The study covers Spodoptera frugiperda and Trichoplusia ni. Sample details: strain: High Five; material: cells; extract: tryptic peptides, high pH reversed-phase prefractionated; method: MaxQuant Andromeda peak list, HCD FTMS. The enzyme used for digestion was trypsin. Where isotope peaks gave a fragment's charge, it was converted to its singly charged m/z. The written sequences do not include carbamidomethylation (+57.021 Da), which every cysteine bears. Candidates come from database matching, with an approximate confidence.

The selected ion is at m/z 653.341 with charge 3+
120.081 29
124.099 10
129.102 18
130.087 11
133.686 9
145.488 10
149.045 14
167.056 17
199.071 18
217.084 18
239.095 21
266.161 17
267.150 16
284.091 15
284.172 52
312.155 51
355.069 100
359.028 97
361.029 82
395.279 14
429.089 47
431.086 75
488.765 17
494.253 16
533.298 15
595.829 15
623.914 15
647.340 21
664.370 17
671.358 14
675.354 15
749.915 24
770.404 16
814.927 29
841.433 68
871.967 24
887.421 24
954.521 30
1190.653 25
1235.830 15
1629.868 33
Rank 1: ESLMGLHHVIAMQNIHK
Estimated confidence: 90%
Calculated mass: 1957.0026 Da; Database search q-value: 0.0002; Observed mass: 1957.001 Da
Matched peaks:
120.081 29 ?
124.099 10 ?
129.102 18 y1-18
130.087 11 y1-17
133.686 9 ?
145.488 10 ?
149.045 14 ?
167.056 17 ?
199.071 18 b2-18
217.084 18 b2
239.095 21 ?
266.161 17 y2-18
267.150 16 y2-17
284.091 15 ?
284.172 52 y2
312.155 51 b3-18
355.069 100 ?
359.028 97 ?
361.029 82 ?
395.279 14 ?
429.089 47 ?
431.086 75 ?
488.765 17 ?
494.253 16 ?
533.298 15 ?
595.829 15 y10^2
623.914 15 ?
647.340 21 precursor-18^3
664.370 17 ?
671.358 14 ?
675.354 15 ?
749.915 24 ?
770.404 16 y6
814.927 29 y14^2
841.433 68 y7
871.967 24 ?
887.421 24 b8-18
954.521 30 y8
1190.653 25 y10
1235.830 15 ?
1629.868 33 ?